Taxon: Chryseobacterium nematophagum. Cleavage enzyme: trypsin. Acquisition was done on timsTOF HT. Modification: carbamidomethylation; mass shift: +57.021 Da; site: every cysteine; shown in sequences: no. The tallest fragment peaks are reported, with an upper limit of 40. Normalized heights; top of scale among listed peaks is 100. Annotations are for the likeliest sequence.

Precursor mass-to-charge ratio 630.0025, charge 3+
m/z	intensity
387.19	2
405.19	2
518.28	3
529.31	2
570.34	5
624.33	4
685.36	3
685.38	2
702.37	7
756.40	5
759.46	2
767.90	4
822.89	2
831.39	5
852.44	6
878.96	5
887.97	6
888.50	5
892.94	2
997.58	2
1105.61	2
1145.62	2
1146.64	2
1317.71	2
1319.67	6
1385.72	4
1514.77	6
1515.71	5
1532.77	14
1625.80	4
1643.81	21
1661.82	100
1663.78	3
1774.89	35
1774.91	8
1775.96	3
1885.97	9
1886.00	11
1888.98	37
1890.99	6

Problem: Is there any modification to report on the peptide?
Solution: No modifications to list.

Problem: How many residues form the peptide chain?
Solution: 15 residues in total.

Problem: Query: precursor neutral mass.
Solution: 1886.986 Da, found by subtracting 1.00728 from the m/z and multiplying the difference by 3.

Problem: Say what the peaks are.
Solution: 405.19 -> y3 +EEK; 518.28 -> y4 +I; 759.46 -> y6 +KL; 888.50 -> y7 +E; 1145.62 -> y9 +EK; 702.37 -> y11^2 +EE; 1532.77 -> y12 +E; 1661.82 -> y13 +E; 1774.89 -> y14 +I; 387.19 -> y3-H2O; 1385.72 -> y11-H2O; 1514.77 -> y12-H2O; 1643.81 -> y13-H2O; 822.89 -> y13-NH3^2; 878.96 -> y14-H2O^2; 624.33 -> p-NH3^3

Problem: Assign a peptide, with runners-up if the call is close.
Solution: IIEEEEEKEKLIEEK (0.99)

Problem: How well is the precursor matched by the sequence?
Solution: Calc. m/z 629.9981, error +7.0 ppm.

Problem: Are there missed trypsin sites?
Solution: It contains 2, located after K8 and K10.

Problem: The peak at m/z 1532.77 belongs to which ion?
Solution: It is y12 at m/z 1532.77: the last 12 residues (EEEEKEKLIEEK), charge 1+.

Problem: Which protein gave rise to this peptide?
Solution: DUF2314 domain-containing protein (D1632_08685, A0A3M7LCG4), residues 210 to 224.